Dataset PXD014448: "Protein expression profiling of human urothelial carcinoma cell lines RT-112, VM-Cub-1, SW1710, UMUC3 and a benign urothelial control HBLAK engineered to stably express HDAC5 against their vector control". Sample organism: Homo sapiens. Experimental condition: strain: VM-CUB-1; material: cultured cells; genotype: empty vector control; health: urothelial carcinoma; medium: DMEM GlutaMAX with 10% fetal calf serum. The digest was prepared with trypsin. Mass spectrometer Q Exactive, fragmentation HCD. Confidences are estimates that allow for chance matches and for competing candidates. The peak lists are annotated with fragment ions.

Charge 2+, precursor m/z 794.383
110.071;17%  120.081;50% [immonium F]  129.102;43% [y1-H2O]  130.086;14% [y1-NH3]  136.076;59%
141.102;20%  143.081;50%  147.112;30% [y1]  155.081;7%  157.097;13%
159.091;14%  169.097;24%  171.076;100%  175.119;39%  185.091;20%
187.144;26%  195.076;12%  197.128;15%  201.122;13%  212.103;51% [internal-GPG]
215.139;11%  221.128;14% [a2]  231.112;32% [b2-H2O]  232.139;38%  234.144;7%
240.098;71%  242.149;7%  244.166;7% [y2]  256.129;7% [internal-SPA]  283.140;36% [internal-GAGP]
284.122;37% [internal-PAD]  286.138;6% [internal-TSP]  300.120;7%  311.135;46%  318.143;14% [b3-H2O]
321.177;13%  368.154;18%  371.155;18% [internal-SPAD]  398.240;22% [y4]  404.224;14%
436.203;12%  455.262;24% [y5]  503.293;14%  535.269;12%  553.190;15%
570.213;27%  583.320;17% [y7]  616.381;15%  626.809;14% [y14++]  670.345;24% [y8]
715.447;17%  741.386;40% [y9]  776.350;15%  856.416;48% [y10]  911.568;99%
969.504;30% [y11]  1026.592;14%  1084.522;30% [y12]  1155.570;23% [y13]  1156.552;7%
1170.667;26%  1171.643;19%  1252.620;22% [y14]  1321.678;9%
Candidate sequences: {"FTSPADLDASGAGPGPK": "99%"}
PTMs: none
Molecular formula: C69H106N18O25
Theoretical neutral mass: 1586.7577 Da
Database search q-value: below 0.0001
Protein's organism: Homo sapiens
Order not shown by the fragments: F1-S3, G11-A12, P14-G15